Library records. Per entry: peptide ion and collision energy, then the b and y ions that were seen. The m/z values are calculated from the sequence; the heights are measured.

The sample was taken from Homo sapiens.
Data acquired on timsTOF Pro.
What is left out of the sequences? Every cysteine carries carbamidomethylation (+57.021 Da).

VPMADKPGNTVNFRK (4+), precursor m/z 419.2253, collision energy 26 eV
303.214	54	y2
450.282	82	y3
516.783	81	y9++
564.325	65	y4
642.328	52	b6
663.394	78	y5
673.862	100	y12++
764.441	55	y6
878.484	41	y7
935.506	70	y8
1032.558	74	y9

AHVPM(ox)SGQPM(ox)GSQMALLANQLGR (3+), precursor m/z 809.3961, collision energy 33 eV
308.172	41	b3
405.224	48	b4
442.769	70	y8++
473.283	32	y4
552.260	38	b5
587.326	100	y5
606.760	89	b12++
639.292	43	b6
658.363	23	y6
670.790	41	b13++
736.310	69	b14++
771.447	70	y7
771.829	56	b15++
801.908	57	y15++
824.372	52	b8
828.371	46	b16++
884.531	45	y8
884.913	44	b17++
955.568	10	y9
1086.609	38	y10

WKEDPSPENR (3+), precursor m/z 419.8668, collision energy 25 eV
289.162	64	y2
418.204	45	y3
444.224	40	b3
472.209	52	y8++
515.257	100	y4
542.241	6	b9++
559.251	79	b4
699.342	73	y6
840.389	24	b7